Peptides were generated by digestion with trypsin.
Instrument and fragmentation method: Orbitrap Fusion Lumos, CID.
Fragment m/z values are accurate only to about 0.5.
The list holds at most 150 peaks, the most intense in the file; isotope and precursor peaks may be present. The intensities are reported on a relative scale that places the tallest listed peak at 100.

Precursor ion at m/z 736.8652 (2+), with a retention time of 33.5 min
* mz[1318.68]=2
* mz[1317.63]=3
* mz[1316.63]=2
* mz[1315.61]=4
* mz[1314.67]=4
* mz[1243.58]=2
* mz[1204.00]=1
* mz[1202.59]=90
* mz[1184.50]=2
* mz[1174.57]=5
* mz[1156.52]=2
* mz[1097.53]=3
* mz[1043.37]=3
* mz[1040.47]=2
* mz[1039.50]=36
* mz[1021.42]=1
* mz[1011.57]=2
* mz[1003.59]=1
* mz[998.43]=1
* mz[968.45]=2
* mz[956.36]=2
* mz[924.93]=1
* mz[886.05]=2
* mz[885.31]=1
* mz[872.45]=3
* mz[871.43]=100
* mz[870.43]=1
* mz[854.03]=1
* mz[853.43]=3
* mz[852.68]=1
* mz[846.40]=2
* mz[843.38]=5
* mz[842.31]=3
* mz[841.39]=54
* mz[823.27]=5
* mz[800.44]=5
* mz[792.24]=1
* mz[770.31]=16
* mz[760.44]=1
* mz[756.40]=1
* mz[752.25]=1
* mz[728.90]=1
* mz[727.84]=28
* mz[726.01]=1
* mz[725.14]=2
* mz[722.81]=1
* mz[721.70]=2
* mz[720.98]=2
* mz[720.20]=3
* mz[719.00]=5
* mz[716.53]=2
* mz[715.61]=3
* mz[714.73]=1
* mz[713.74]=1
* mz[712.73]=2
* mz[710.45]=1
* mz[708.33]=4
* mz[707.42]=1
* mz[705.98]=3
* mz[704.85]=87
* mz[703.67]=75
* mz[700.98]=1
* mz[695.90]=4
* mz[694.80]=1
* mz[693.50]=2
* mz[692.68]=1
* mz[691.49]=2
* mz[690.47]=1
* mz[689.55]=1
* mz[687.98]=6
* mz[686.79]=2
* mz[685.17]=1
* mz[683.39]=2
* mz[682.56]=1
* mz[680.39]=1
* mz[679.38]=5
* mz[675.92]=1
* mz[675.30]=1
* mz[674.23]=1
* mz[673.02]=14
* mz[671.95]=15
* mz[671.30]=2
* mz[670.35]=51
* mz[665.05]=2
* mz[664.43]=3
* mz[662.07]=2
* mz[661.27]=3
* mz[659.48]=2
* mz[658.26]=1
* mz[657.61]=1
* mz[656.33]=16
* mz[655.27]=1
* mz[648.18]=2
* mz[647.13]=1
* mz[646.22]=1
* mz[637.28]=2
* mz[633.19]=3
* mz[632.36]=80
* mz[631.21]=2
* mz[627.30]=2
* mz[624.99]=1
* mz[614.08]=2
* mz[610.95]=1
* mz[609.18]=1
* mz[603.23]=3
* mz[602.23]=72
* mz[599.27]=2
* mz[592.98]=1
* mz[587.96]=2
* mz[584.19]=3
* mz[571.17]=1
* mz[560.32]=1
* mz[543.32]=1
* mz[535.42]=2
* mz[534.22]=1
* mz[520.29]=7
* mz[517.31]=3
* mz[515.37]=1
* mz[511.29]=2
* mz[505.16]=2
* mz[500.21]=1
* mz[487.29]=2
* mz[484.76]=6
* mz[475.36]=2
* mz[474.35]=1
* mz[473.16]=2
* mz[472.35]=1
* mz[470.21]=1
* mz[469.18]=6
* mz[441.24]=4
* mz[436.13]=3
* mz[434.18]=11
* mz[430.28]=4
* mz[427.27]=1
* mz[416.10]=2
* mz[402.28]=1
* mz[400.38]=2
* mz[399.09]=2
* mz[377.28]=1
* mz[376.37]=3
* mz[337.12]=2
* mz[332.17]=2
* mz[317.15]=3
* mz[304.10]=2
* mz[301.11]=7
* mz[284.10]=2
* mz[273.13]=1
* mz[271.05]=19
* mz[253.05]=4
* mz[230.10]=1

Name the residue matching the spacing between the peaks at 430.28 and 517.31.
Between the peaks lies a gap of 87.03, matching serine (S), for which the residue mass is 87.03.

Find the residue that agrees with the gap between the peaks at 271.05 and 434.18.
The difference is 163.13, which corresponds to tyrosine (Y), residue mass 163.06.

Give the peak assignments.
b7 = 871.43, b10 = 1202.59, b4 = 632.36, y5 = 602.23, y8 = 841.39, b11 2+ = 670.35, b9 = 1039.50, prec-H2O 2+ = 727.84, y2 = 271.05, y7 = 770.31, y3 = 434.18, b6 = 800.44, a10 = 1174.57, y8-H2O = 823.27, b2 = 430.28, y2-H2O = 253.05, b7 iso1 = 872.45, y5-H2O = 584.19, y8 iso1 = 842.31, y10 = 1043.37, b7-H2O = 853.43, y5 iso1 = 603.23, b4 iso1 = 633.19, b3 = 517.31, b1 = 317.15, y11 = 1156.52, b10-H2O = 1184.50, b8 = 968.45, b9 iso1 = 1040.47

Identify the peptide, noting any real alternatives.
(+229.16)-SISDAPAPAYHD (prob. 99%)

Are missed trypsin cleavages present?
No missed sites.

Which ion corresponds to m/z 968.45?
The peak at m/z 968.45 is b8: the first 8 residues (SISDAPAP), charge 1+.

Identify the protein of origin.
Receptor expression-enhancing protein 4 (REEP4, Q9H6H4), residues 158 to 169.

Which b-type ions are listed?
b1, b2, b3, b4, b6, b7, b8, b9, b10 and b11.